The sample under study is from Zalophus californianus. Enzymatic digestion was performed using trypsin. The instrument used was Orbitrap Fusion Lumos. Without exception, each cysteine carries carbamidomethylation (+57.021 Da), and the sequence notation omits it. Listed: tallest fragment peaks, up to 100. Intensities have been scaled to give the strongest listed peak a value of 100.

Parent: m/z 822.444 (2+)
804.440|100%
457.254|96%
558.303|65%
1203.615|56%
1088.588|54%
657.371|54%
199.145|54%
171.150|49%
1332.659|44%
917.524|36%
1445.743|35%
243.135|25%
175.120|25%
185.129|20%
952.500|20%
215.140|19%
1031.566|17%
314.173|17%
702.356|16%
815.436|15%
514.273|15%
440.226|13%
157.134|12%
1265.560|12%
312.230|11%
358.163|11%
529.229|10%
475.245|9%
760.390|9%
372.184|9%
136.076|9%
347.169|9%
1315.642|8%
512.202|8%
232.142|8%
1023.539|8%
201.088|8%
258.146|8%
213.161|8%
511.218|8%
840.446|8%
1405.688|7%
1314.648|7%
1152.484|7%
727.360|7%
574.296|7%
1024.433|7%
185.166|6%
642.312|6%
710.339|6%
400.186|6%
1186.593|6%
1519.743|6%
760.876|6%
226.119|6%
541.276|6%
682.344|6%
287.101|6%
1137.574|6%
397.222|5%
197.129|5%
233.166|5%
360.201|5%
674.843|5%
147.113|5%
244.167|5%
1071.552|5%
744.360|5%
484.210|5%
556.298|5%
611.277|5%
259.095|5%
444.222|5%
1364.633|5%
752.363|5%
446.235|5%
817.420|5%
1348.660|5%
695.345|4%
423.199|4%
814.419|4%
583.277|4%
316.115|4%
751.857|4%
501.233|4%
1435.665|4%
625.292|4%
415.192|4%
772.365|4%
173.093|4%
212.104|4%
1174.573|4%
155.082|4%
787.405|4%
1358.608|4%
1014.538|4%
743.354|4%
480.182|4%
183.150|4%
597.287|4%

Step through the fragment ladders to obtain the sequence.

A precursor at m/z 822.444 with charge 2+ means a neutral mass of 1642.873 Da.

y series, C-terminal residue first, counted from water plus a proton (19.018):
y1 175.120: +156.102 = R
y2 232.142: +57.022 = G
y? 360.201: +128.059 = a gap (could be Q, or A + G, in either order)
y? 457.254: +97.053 = P
y? 558.303: +101.049 = T
y? 657.371: +99.068 = V
y? 804.440: +147.069 = F
y? 917.524: +113.084 = L/I
y? 1031.566: +114.042 = N
y? 1088.588: +57.022 = G
y? 1203.615: +115.027 = D
y? 1332.659: +129.044 = E
y? 1445.743: +113.084 = L/I
MH+ exceeds the last y ion by 198.14, corresponding to perhaps V + V

Start at 1.007 (a proton) and follow the b series from the N-terminus:
b2 199.145: +198.138 = perhaps V + V
b3 312.230: +113.085 = L/I
b5 556.298: +244.068 = a gap (could be D + E, in either order)
b7 727.360: +171.062 = a gap (could be G + N, in either order)
b8 840.446: +113.086 = L/I

What the steps support is [198.138 Da]LEDGNLFVTP[128.059 Da]GR; they leave the rest open. L stands for leucine or isoleucine, which have the same mass.

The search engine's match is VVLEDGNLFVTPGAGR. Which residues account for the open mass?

- VV: calculated 198.137, observed 198.138
- GA: calculated 128.059, observed 128.059
Its calculated mass is 1642.868 Da, and the precursor gives 1642.873.

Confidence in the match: 99%
Annotation: 155.082 = int(PG) | 171.150 = a2 | 175.120 = y1 | 185.166 = int(VL-CO) | 199.145 = b2 | 213.161 = int(VL) | 215.140 = int(LE-CO) | 226.119 = int(PGA) | 232.142 = y2 | 243.135 = int(LE) | 287.101 = int(DGN) | 312.230 = b3 | 358.163 = int(LED) | 360.201 = y4 | 400.186 = int(DGNL) | 440.226 = y5-NH3 | 457.254 = y5 | 541.276 = y6-NH3 | 556.298 = b5 | 558.303 = y6 | 657.371 = y7 | 710.339 = b7-NH3 | 727.360 = b7 | 787.405 = y8-NH3 | 804.440 = y8 | 840.446 = b8 | 917.524 = y9 | 1014.538 = y10-NH3 | 1031.566 = y10 | 1071.552 = y11-NH3 | 1088.588 = y11 | 1186.593 = y12-NH3 | 1203.615 = y12 | 1314.648 = y13-H2O | 1315.642 = y13-NH3 | 1332.659 = y13 | 1445.743 = y14